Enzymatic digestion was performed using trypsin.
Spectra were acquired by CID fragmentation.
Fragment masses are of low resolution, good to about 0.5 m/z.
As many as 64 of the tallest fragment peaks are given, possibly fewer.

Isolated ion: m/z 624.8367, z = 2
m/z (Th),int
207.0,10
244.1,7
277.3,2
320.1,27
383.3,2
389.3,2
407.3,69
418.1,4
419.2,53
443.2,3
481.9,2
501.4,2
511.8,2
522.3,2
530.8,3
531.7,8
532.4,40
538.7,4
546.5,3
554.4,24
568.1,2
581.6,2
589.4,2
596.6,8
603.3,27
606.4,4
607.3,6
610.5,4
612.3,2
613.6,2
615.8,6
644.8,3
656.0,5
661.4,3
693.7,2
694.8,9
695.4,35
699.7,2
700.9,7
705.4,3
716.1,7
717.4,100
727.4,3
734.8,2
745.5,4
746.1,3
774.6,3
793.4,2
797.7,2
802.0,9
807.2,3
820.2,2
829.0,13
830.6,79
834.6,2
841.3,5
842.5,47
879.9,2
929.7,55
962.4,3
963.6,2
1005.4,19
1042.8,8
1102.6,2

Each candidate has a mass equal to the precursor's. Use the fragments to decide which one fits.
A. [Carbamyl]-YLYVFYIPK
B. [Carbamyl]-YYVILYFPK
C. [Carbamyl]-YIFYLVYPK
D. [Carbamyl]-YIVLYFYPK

Result: D, [Carbamyl]-YIVLYFYPK. Matches (b and y ions) = 9 for A, 10 for B, 10 for C and 17 for D.

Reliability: highly likely
Assigned peaks: 244.1 -> y(2), 407.3 -> y(3), 554.4 -> y(4), 717.4 -> y(5), 830.6 -> y(6), 929.7 -> y(7), 1042.8 -> y(8), 207.0 -> b(1), 320.1 -> b(2), 419.2 -> b(3), 532.4 -> b(4), 695.4 -> b(5), 842.5 -> b(6), 1005.4 -> b(7), 1102.6 -> b(8), 389.3 -> y(3)-H2O